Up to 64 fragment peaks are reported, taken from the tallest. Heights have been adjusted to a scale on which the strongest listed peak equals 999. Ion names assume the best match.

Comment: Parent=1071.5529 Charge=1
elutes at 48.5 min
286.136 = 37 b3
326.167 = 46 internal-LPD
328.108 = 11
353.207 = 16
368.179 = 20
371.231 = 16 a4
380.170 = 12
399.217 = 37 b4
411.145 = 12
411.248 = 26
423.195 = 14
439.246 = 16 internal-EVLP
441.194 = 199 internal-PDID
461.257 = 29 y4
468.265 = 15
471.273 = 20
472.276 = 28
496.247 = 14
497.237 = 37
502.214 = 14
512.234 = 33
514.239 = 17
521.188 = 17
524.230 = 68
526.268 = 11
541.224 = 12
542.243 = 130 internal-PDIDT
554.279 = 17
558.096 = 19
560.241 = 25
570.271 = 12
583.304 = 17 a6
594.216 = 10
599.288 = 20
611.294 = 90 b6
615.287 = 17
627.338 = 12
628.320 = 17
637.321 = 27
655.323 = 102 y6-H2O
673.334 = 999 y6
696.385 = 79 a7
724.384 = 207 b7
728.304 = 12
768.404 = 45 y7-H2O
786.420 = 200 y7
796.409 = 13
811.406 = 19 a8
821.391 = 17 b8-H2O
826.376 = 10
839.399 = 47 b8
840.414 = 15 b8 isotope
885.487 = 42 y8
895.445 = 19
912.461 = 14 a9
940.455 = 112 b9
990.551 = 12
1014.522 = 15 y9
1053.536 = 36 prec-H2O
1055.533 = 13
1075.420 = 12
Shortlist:
- GEVLPDIDTL [99%]
Modified residues: none
Elemental formula: C47H78N10O18
Precursor error: -3.7 ppm
Explained intensity: 79%
Cleavages seen: 8 of 9
Protein's organism: Homo sapiens
Measured neutral mass: 1070.546 Da
Order taken from the database: P5-D6

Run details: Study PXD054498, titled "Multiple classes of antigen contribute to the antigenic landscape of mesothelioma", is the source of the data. The origin of the sample is Homo sapiens. Recorded for this sample: material: pleural effusion cells; clinical group: epithelioid malignant pleural mesothelioma; extract: HLA class I peptides (W6/32 immunoprecipitation). There was no protease digestion in this experiment. Run on Bruker Daltonics timsTOF series.